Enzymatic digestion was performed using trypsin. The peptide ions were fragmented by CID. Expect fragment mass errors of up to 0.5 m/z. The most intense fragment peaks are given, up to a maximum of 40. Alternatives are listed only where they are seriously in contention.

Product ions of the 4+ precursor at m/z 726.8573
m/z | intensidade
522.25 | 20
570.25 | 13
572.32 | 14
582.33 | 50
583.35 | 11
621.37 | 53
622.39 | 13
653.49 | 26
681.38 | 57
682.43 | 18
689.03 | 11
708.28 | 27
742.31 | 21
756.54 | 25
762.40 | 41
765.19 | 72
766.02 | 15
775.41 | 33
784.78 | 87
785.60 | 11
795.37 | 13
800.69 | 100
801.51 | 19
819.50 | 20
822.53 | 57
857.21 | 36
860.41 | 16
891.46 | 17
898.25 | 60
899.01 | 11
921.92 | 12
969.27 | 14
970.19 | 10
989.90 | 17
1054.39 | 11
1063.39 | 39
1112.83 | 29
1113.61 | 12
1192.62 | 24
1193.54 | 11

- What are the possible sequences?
  1. NM(ox)FIVPTDEELANFKPDFVVYNASK (firm, 99%)

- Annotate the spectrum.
  522.25 (b4); 582.33 (y5); 583.35 (y5 isotope); 621.37 (b5); 622.39 (b5 isotope); 681.38 (y6); 682.43 (y6 isotope); 689.03 (b12^2); 708.28 (y12^2); 762.40 (y20^3 or y7-H2O); 765.19 (y13^2); 795.37 (y21^3); 800.69 (y14^2); 819.50 (b7 or b14^2); 857.21 (y15^2); 921.92 (y16^2); 1063.39 (b18^2 or b9); 1112.83 (b19^2)

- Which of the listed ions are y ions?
  y5, y6, y12, y13, y14, y15, y16 and y21.

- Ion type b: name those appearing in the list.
  b4, b5, b12 and b19.